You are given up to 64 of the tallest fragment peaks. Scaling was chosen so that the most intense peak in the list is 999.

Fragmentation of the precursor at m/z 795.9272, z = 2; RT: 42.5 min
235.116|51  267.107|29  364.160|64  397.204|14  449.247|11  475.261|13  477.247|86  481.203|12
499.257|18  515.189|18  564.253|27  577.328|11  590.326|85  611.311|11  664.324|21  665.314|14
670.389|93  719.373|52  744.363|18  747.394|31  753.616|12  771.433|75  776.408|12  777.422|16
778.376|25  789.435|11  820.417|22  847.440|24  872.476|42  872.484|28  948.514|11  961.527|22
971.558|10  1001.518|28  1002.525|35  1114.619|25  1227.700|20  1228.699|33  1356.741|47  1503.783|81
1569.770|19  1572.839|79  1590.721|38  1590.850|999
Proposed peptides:
#1 PHELLETTPGEVIR [0.99]
Formula: C70H115N19O23
Precursor error: -0.9 ppm
Matched intensity: 73%
Cleavages seen: 8 of 13
Source protein: Cysteine--tRNA ligase (cysS, B8GZS3)
Precursor neutral mass: 1589.840 Da
Specificity: one end was not made by the enzyme
Marked peaks:
* 235.12 = b2
* 364.16 = b3
* 449.25 = a4
* 477.25 = b4
* 590.33 = b5
* 670.39 = y6
* 719.37 = b6
* 747.39 = y13^2
* 771.43 = y7
* 820.42 = b7
* 872.48 = y8
* 1001.52 = y9
* 1002.53 = y9+i
* 1114.62 = y10
* 1227.70 = y11
* 1356.74 = y12
* 1590.85 = p

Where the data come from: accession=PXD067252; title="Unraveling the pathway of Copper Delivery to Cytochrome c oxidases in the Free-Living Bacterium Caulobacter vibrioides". The material is from Caulobacter vibrioides NA1000. The sample: strain: NA1000; material: whole cells. Proteins were proteolysed with trypsin. The mass spectrometer used for acquisition was timsTOF Pro.